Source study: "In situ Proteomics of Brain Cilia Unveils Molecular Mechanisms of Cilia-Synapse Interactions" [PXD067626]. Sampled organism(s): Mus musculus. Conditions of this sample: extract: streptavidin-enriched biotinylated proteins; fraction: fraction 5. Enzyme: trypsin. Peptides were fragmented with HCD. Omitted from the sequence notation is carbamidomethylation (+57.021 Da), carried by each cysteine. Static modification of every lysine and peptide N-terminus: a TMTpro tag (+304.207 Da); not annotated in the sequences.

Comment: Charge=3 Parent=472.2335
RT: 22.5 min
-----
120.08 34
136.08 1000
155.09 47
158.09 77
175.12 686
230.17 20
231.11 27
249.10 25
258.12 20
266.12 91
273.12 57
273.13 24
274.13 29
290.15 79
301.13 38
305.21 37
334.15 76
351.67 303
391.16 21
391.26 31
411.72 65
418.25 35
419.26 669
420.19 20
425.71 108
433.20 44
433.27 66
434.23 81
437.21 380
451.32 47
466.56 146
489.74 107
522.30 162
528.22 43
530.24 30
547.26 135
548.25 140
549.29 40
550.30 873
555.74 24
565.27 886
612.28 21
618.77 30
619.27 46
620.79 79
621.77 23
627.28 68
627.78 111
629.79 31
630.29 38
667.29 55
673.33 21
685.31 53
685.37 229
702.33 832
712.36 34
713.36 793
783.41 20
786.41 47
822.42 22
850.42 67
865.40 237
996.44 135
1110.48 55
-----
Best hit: NMYHQFDR, almost certain, 99%
Modifications: only the fixed ones | Calculated mass: 1413.6784 Da | Precursor error: +0.2 ppm | Share of listed intensity explained: 88% | Cleavages seen: 7 of 7 | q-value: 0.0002 | From protein: Phosphatidylinositol-3,5-bisphosphate 3-phosphatase MTMR6 (Mtmr6, Q8VE11) | Residues: 497-504 | Neutral mass: 1413.679 Da | Residues the ladder does not order: none
Peak assignments: Y immonium at 136.08, y4 at 565.27, b2 at 550.30, y5 at 702.33, b3 at 713.36, y1 at 175.12, b1 at 419.26, y3 at 437.21, y5++ at 351.67, y6 at 865.40, a3 at 685.37, a2 at 522.30, precursor-NH3+++ at 466.56, y4-NH3 at 548.25, y7 at 996.44, y4-H2O at 547.26, b4++ at 425.71, b5++ at 489.74, int HQ at 266.12, b7++ at 620.79, y2 at 290.15, y1-NH3 at 158.09, b4 at 850.42, y2-NH3 at 273.12, y5-NH3 at 685.31, y6++ at 433.20, int HQFD at 528.22, int YH at 301.13, intact tag at 305.21, F immonium at 120.08, a1 at 391.26, y4-H2O++ at 274.13, int YH-CO at 273.13, a4 at 822.42, int QFD at 391.16, b7-NH3++ at 612.28, y3-NH3 at 420.19